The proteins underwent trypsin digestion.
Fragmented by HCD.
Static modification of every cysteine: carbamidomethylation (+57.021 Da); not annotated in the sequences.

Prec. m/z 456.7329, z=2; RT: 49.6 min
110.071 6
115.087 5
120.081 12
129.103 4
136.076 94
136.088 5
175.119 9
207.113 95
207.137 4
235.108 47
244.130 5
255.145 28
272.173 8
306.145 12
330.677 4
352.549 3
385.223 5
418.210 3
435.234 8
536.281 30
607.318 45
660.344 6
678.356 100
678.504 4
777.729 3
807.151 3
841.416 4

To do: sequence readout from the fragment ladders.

With a charge of 2+, the precursor at m/z 456.7329 amounts to 911.451 Da as a neutral molecule.

y series read C-terminus first; origin at water plus a proton (19.018):
y1 175.119: +156.101 = R
y2 272.173: +97.054 = P
y3 435.234: +163.061 = Y
y4 536.281: +101.047 = T
y5 607.318: +71.037 = A
y6 678.356: +71.038 = A
y7 841.416: +163.060 = Y
MH+ - last y ion: 71.04 = A

We read the b series from the N-terminus, starting from a proton (1.007):
b2 235.108: +234.101 = a gap that could be A + Y, or F + S, or H + P
b3 306.145: +71.037 = A

Sequence matched: AYAATYPR (theoretical mass 911.450 Da).

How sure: 99%
Peak annotations:
175.119,y1
272.173,y2
435.234,y3
536.281,y4
607.318,y5
678.356,y6
841.416,y7
235.108,b2
306.145,b3
255.145,y2-17
418.210,y3-17
660.344,y6-18
330.677,y6-18^2+
207.113,a2
244.130,internal AAT
136.076,imm(Y)